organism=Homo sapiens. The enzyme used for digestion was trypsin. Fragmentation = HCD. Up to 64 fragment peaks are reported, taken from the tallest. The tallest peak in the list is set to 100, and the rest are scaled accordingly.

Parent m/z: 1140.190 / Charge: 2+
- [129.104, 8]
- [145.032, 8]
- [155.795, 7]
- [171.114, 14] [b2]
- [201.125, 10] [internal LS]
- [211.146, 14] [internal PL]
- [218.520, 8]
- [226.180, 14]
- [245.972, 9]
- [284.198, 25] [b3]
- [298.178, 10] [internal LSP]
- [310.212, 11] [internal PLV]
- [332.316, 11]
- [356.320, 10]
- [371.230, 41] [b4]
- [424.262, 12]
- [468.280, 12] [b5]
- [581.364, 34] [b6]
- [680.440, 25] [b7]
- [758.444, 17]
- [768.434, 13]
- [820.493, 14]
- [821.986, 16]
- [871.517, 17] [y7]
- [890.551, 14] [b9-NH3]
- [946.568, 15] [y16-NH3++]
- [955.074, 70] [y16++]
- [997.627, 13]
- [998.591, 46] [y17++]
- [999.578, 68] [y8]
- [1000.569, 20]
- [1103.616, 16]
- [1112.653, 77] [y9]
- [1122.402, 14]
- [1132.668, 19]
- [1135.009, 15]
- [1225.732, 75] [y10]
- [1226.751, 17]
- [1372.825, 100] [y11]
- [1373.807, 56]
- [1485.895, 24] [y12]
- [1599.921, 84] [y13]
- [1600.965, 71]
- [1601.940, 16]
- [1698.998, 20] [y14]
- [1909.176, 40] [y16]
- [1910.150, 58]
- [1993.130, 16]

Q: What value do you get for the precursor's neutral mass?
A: The value is 2278.365 Da, the product of (m/z − 1.00728) and 2.

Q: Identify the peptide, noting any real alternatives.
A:
* GLLSPLVNLFILQLNNNKIR - 99%

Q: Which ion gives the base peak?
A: mz=1372.825; ion=y11; description=the last 11 residues (FILQLNNNKIR), charge 1+

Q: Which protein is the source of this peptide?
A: Chondroadherin (CHAD, O15335), residues 141 to 160.